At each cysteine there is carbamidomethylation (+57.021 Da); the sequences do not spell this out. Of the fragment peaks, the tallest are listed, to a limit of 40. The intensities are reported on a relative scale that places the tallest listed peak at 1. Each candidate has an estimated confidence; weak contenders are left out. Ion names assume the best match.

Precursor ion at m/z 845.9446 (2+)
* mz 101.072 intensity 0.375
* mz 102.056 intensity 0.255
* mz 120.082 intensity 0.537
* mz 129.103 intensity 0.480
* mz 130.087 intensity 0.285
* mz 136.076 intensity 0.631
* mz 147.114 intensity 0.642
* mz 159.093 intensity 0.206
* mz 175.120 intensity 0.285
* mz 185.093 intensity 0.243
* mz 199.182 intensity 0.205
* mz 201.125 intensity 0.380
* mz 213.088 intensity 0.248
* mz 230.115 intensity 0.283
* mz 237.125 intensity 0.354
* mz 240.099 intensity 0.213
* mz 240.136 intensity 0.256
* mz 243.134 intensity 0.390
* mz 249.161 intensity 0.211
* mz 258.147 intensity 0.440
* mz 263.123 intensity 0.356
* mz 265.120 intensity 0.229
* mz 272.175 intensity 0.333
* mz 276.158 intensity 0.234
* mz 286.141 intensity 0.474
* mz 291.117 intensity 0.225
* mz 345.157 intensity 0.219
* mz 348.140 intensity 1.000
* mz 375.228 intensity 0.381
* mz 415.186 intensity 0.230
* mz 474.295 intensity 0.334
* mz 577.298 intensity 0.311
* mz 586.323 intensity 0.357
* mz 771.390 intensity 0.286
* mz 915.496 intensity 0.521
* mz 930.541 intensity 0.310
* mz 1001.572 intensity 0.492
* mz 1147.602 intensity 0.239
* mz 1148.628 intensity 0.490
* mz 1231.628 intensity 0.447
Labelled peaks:
imm(Q) 101.072
imm(E) 102.056
imm(F) 120.082
y1-H2O 129.103
y1-NH3 130.087
y1 147.114
a3 258.147
y2 276.158
b3 286.141
y3 375.228
b4 415.186
y4 474.295
y8 930.541
y9 1001.572
y10 1148.628
Interpretation: GDLEQFATQNIVVEK
Certainty: 0.99
Calculated monoisotopic mass: 1689.8574 Da
Precursor mass error: +10.2 ppm
Matched intensity: 41%
Bonds covered: 9 of 14
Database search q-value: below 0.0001
Organism: Candida albicans
Neutral mass: 1689.875 Da
Stretches of unproven order: G1-L3, T8-I11

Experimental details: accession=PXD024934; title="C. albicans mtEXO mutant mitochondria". Organism of origin: Candida albicans. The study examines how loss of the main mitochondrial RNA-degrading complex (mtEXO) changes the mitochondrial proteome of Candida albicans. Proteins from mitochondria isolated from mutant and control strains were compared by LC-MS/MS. The sample: material: isolated mitochondria; extract: FASP trypsin digest. Proteolytic enzyme: trypsin. Run on LTQ Orbitrap Elite, fragmented with HCD.